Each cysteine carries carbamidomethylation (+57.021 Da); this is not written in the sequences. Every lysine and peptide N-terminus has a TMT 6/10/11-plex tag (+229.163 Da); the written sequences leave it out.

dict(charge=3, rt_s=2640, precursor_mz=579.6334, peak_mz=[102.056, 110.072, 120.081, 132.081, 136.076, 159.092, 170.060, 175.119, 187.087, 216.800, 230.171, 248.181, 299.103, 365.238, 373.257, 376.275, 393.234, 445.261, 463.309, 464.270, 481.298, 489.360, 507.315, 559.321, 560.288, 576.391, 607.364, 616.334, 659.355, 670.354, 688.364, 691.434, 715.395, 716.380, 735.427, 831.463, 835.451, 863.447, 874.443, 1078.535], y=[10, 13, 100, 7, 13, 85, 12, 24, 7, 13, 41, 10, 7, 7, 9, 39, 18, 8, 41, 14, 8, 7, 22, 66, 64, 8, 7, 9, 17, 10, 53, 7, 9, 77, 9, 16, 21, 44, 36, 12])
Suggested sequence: SQDVGFWEGEVVR
Assignment confidence: 0.99
Modified residues: only the fixed ones | Theoretical neutral mass: 1735.8732 Da | Error: +3.0 ppm | Bonds covered: 9 of 12 | From protein: LIM domain and actin-binding protein 1 (Lima1, F1LR10) | Measured neutral mass: 1735.878 Da | Stretches of unproven order: S1-Q2, G9-E10
Fragment ions:
120.08 → F immonium
159.09 → W immonium
716.38 → b5
559.32 → y5
560.29 → b3
688.36 → y6
863.45 → b6
230.17 → cleaved tag
874.44 → y7
175.12 → y1
835.45 → a6
659.36 → b4
1078.54 → y9
670.35 → y6-H2O
102.06 → E immonium
373.26 → y3
445.26 → b2

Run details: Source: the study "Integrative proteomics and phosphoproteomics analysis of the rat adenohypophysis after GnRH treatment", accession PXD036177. Sample source (organism): Rattus norvegicus. Recorded for this sample: material: adenohypophysis; multiplexed conditions: negative control and GnRH (gonadorelin) treated. The proteins were cleaved with trypsin. Tandem mass spectra were obtained on Q Exactive HF by means of HCD fragmentation.